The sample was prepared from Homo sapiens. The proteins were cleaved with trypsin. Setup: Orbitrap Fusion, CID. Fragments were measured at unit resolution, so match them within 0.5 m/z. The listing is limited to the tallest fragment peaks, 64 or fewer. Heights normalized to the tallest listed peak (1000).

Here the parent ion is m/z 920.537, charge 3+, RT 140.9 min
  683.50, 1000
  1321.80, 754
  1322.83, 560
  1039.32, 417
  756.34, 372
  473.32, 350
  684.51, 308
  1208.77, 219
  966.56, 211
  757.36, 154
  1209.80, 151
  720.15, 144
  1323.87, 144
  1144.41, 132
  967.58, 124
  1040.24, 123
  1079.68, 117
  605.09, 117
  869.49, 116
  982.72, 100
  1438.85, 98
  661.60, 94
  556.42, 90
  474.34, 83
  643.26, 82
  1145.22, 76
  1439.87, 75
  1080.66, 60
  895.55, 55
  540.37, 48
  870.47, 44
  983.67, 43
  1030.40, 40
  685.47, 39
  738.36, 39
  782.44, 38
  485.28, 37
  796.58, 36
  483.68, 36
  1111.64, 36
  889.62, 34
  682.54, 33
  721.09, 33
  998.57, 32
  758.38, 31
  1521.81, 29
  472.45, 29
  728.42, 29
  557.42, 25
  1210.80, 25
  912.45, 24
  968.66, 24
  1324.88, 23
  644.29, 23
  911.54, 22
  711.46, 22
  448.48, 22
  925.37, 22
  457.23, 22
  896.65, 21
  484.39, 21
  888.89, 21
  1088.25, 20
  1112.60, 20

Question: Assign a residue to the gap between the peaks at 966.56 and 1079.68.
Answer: The spacing of 113.12 matches leucine or isoleucine (L/I), whose residue mass is 113.08.

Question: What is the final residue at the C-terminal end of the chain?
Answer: Lysine (K).

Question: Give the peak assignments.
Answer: 473.32 y2 +PK[+229.1629]; 683.50 y4 +PL; 796.58 y5 +I; 911.54 y6 +D; 1438.85 y12; 720.15 y12^2; 485.28 b3 +[+229.1629]-AAL; 556.42 b4 +A; 782.44 b6 +PE; 895.55 b7 +L; 966.56 b8 +A; 1079.68 b9 +L; 1208.77 b10 +E; 605.09 b10^2; 1321.80 b11 +I; 661.60 b11^2; 889.62 b16^2; 1039.32 b19^2 +ADI; 1144.41 b21^2 +PL; 982.72 y7 or b18^2; 474.34 y2 isotope; 557.42 b4 isotope; 684.51 y4 isotope; 896.65 b7 isotope; 967.58 b8 isotope; 1080.66 b9 isotope; 1209.80 b10 isotope; 1322.83 b11 isotope; 1439.87 y12 isotope

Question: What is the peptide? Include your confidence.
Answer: [+229.1629]-AALAPELALEIPSGSQADIPLPK[+229.1629] (secure)

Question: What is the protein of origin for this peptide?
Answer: Protein AHNAK2 (AHNAK2, Q8IVF2), residues 4802 to 4824.